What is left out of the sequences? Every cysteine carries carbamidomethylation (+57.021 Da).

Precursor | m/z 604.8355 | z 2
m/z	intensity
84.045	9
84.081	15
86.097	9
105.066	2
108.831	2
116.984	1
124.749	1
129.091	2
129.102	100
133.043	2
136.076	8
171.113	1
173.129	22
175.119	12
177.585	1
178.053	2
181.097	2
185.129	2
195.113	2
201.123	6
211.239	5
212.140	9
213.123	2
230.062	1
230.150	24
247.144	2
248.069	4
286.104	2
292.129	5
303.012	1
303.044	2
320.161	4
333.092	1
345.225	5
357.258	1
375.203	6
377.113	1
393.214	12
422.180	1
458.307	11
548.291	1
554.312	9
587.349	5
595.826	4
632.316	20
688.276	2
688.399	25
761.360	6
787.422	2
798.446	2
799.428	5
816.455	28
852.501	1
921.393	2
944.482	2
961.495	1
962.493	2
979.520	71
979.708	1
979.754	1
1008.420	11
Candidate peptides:
1) TKYQTELGLR (0.99)
Mods: none; Formula: C53H89N15O17; Mass error: +0.3 ppm; Matched intensity: 55%; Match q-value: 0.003; Neutral mass: 1207.656 Da
Peak annotations: y8 (979.520), y7 (816.455), y6 (688.399), b2 (230.150), imm K-NH3 (84.081), y1 (175.119), b3 (393.214), y4 (458.307), y9++ (554.312), b2-H2O (212.140), imm L/I (86.097), imm E-H2O (84.045), imm Y (136.076), b3-H2O (375.203), YQ internal (292.129), y3 (345.225), y5 (587.349), y7-NH3 (799.428), p-H2O++ (595.826), y7-H2O (798.446), y8-NH3 (962.493), b2-NH3 (213.123), LG internal (171.113)

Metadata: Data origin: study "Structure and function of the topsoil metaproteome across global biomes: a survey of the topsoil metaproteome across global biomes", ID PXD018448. The sample: organism: soil microbial community; material: topsoil (0-10 cm, composite); extract: SDS boiling extraction, in-gel tryptic digest. Proteins were cut into peptides with trypsin. Instrument = Q Exactive; fragmentation = HCD.